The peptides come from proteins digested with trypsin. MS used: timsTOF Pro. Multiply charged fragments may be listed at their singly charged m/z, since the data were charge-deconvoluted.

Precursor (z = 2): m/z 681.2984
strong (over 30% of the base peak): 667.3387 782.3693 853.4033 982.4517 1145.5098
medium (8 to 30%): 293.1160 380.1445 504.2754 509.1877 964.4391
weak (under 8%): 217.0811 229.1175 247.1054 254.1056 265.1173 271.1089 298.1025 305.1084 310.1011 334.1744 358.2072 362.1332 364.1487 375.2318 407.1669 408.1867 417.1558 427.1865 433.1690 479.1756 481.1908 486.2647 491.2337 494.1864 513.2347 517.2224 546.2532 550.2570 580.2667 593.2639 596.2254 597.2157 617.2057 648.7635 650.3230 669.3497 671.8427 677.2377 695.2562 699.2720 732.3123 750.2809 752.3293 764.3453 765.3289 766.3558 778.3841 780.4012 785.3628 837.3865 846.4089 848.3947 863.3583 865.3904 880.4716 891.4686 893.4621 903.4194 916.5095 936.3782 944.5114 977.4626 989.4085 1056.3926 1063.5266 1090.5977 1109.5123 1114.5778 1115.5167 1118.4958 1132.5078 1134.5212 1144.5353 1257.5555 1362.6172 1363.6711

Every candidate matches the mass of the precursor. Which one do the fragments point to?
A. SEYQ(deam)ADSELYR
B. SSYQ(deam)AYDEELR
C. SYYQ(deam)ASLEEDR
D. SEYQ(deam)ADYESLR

(D)
b and y ions matched to peaks: 10 for A, 0 for B, 0 for C and 12 for D.

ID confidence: 0.99
Assignments:
| m/z | ion |
|---|---|
| 375.2318 | y3 |
| 504.2754 | y4 |
| 667.3387 | y5 |
| 334.1744 | y5++ |
| 782.3693 | y6 |
| 853.4033 | y7 |
| 982.4517 | y8 |
| 1145.5098 | y9 |
| 217.0811 | b2 |
| 380.1445 | b3 |
| 509.1877 | b4 |
| 695.2562 | b6 |
| 358.2072 | y3-NH3 |
| 486.2647 | y4-H2O |
| 650.3230 | y5-NH3 |
| 764.3453 | y6-H2O |
| 765.3289 | y6-NH3 |
| 964.4391 | y8-H2O |
| 362.1332 | b3-H2O |
| 677.2377 | b6-H2O |
| 1056.3926 | b9-H2O |
| 481.1908 | a4 |
| 364.1487 | internal YQ(deam)A |
| 479.1756 | internal YQ(deam)AD |